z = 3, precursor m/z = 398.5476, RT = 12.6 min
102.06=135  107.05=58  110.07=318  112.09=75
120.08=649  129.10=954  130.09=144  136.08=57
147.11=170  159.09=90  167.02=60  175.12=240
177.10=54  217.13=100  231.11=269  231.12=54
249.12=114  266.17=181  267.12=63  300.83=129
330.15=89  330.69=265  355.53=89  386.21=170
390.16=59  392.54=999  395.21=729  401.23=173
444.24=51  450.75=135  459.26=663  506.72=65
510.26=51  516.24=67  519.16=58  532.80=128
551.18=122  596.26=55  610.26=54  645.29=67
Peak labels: y1 +R at 175.12, y4++ +ISR at 266.17, y5++ +E at 330.69, y6++ +E at 395.21, y7++ +K at 459.26, y8++ +F at 532.80, y8+++ at 355.53, b8++ at 510.26, y3-NH3 at 401.23, y6-H2O++ at 386.21, y7-NH3++ at 450.75, b4-H2O at 516.24, b5-H2O at 645.29, a1 at 102.06, a2 at 249.12, p-H2O+++ at 392.54, immonium R-NH3 at 112.09, immonium F at 120.08
Rank 1: EFKEEISRR (confident, 99%)
PTMs: none | Calculated mass: 1192.6200 Da | Precursor error: +0.8 ppm | Intensity explained: 62% | Backbone bonds with an ion: 6 of 8 | Protein: Ubiquilin-4 (UBQLN4, Q9NRR5) | Position in protein: 36-44 | Taxon: Homo sapiens

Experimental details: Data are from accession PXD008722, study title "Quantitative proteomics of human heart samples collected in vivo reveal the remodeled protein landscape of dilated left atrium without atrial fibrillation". The sample under study is from Homo sapiens. Recorded for this sample: material: right atrium biopsy; clinical group: mitral valve regurgitation; fraction: 2. Peptides were generated by digestion with trypsin. Tandem mass spectra were obtained on Q Exactive by means of HCD fragmentation.